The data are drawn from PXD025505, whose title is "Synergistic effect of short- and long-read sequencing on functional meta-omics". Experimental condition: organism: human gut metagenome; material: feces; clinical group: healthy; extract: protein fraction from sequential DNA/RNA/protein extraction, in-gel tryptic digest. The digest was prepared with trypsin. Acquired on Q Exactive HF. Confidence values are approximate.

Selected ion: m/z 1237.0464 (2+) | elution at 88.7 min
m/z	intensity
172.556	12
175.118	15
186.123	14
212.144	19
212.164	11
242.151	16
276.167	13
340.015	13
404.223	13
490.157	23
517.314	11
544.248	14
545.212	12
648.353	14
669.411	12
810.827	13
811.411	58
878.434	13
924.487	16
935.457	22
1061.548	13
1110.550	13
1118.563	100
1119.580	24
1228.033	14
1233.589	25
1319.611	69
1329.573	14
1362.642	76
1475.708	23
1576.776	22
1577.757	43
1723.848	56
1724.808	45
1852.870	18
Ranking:
#1 DMQDMEFTIEDGHLYMLQTR - near certain, 99%
Chemical formula: C105H161N27O36S3; Monoisotopic mass: 2472.0760 Da; Error: +0.9 ppm; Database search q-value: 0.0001; Precursor neutral mass: 2472.078 Da
Fragment ions: 175.12 y1, 242.15 int LQ, 276.17 y2, 404.22 y3, 490.16 b4, 517.31 y4, 648.35 y5, 811.41 y6, 924.49 y7, 1061.55 y8, 1118.56 y9, 1228.03 prec-18^2, 1233.59 y10, 1362.64 y11, 1475.71 y12, 1576.78 y13, 1723.85 y14, 1852.87 y15